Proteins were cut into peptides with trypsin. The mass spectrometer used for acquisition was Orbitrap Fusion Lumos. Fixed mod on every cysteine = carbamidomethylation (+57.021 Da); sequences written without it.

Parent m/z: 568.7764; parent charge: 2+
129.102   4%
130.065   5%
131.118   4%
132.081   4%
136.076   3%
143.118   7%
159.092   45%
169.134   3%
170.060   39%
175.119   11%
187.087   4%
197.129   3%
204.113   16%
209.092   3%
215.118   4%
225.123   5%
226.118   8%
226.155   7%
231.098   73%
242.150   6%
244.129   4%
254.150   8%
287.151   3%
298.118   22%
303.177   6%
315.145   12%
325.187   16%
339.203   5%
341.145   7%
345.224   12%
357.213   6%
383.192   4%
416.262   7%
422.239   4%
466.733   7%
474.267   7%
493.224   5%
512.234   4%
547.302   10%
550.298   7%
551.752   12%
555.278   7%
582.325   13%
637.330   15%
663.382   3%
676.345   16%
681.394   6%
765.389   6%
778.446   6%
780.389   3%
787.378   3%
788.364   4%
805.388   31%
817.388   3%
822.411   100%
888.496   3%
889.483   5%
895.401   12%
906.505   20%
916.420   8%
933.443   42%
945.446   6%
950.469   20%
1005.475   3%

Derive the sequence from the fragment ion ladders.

For the precursor at m/z 568.7764 in charge state 2+, the neutral mass is 1135.538 Da.

From a start of water plus a proton (19.018), the y ions read from the C-terminal end:
y1 175.119: +156.101 = R
y3 345.224: +170.105 = tentatively A + V, or G + L/I, order unknown
y4 474.267: +129.043 = E
y5 637.330: +163.063 = Y
y6 765.389: +128.059 = Q
y7 822.411: +57.022 = G
y8 950.469: +128.058 = Q
From the final y ion to the full peptide (MH+): 186.08 = W

These steps get as far as WQGQYE<gap 170.105>R, leaving the gaps open.

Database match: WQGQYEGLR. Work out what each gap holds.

170.105 Da is GL, whose residues add up to 170.106.
The peptide's calculated mass is 1135.541 Da.

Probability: 99%
Peak assignments: 822.411 -> y7, 159.092 -> W immonium, 933.443 -> y8-NH3, 805.388 -> y7-NH3, 298.118 -> b2-NH3, 950.469 -> y8, 637.330 -> y5, 345.224 -> y3, 315.145 -> b2, 175.119 -> y1, 466.733 -> y8-H2O²⁺, 474.267 -> y4, 765.389 -> y6, 287.151 -> a2, 136.076 -> Y immonium